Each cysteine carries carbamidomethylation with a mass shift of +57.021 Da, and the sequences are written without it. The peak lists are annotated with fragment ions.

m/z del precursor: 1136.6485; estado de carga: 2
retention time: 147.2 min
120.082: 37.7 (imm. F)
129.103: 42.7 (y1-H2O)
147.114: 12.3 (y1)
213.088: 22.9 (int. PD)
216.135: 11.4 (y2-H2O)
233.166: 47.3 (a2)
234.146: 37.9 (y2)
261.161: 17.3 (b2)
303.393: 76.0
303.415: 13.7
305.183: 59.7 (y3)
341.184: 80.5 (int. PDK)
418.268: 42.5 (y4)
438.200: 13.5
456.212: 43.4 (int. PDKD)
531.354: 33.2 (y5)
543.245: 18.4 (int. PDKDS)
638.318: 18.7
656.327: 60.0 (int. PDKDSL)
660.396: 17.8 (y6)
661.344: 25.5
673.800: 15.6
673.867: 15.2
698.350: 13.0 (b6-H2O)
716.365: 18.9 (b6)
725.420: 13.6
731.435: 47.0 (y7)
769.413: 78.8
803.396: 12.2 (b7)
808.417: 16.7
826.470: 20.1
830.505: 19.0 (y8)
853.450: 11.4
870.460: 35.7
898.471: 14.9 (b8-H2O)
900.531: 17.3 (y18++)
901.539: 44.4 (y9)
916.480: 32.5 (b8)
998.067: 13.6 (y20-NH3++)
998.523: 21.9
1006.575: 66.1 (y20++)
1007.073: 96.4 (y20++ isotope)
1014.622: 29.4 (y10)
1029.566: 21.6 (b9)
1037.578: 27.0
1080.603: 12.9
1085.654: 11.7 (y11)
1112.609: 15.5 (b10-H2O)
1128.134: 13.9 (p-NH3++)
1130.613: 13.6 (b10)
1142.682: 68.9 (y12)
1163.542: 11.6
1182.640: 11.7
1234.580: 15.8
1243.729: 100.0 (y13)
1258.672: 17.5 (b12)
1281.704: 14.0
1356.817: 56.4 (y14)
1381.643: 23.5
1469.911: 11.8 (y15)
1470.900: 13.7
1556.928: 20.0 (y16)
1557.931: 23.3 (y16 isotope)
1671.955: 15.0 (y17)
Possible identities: {"LFPDKDSLLTGALAVAELIASK": 0.99}
Modifications: none
Formula: C104H174N24O32
Calculated mass: 2271.2726 Da
Error: +4.3 ppm
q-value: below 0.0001
Protein: Delta(3,5)-Delta(2,4)-dienoyl-CoA isomerase, mitochondrial (Dmel\CG9577, Q9W5W8)
Position in protein: 232-253
Precursor neutral mass: 2271.282 Da
Stretches of unproven order: L1-F2, P3-D4

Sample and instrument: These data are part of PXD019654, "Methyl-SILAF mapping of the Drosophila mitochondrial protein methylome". Material from Drosophila melanogaster was analysed. Enzyme: trypsin. Acquired with HCD fragmentation.